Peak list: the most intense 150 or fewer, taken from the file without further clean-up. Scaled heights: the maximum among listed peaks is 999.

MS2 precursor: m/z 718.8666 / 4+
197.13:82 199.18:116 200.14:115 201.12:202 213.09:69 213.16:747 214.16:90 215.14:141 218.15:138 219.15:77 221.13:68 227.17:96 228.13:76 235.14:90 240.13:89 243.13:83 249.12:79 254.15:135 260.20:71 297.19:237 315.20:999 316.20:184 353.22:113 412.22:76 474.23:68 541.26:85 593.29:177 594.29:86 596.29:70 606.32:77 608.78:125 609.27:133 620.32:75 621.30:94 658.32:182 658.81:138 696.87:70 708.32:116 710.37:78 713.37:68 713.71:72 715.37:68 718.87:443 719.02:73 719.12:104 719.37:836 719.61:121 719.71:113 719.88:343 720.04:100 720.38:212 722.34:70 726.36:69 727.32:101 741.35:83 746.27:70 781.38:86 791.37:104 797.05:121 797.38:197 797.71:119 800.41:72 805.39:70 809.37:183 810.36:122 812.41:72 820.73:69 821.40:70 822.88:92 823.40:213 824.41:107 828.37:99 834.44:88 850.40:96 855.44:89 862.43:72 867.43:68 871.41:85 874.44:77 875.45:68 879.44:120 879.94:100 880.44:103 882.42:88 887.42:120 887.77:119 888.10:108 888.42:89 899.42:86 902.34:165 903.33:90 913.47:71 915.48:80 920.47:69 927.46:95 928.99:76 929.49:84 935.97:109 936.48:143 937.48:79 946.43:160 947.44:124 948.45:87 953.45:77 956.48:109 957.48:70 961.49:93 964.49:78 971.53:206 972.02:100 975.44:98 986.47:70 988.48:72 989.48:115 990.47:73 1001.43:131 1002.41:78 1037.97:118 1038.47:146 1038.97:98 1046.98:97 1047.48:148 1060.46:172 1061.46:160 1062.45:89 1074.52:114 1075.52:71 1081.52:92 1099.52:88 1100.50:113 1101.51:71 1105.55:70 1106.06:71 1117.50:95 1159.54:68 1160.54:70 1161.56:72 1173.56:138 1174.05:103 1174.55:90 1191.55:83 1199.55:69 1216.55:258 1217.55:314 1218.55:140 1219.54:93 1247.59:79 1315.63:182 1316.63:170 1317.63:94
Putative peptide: VIISAPAKN(deam)EDATFVVGVNHTDYDPAK (0.60) / VIISAPAKNEDATFVVGVNHTDYDPAK picked at isotope +1 (0.30)
The extra dalton could be deamidation or an isotope peak.
Assignments under the best match:
218.15 → y2
315.20 → y3
593.29 → y5
708.32 → y6
809.37 → y7
946.43 → y8
1060.46 → y9
1159.54 → y10
1216.55 → y11
608.78 → y11^2
1315.63 → y12
658.32 → y12^2
781.38 → y14^2
867.43 → y16^2
989.48 → y18^2
1046.98 → y19^2
797.05 → y22^3
820.73 → y23^3
887.42 → y25^3
213.16 → b2
200.14 → y2-H2O
201.12 → y2-NH3
297.19 → y3-H2O
412.22 → y4-H2O
1199.55 → y11-NH3
823.40 → y15-NH3^2
1037.97 → y19-H2O^2
240.13 → int APA
541.26 → int PAKN(deam)E
214.16 → b2 M+1
316.20 → y3 M+1
594.29 → y5 M+1
658.81 → y12^2 M+1
797.38 → y22^3 M+1
797.71 → y22^3 M+2
810.36 → y7 M+1
947.44 → y8 M+1
1038.47 → y19-H2O^2 M+1
1038.97 → y19-H2O^2 M+2
1047.48 → y19^2 M+1
1061.46 → y9 M+1
1062.45 → y9 M+2
1160.54 → y10 M+1
1217.55 → y11 M+1
1218.55 → y11 M+2
1316.63 → y12 M+1
1317.63 → y12 M+2

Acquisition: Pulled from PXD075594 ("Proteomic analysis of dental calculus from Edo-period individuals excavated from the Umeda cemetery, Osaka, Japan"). The sample: organism: Homo sapiens; material: dental calculus (archaeological). Proteolysis: trypsin. Setup: Q Exactive Plus, HCD.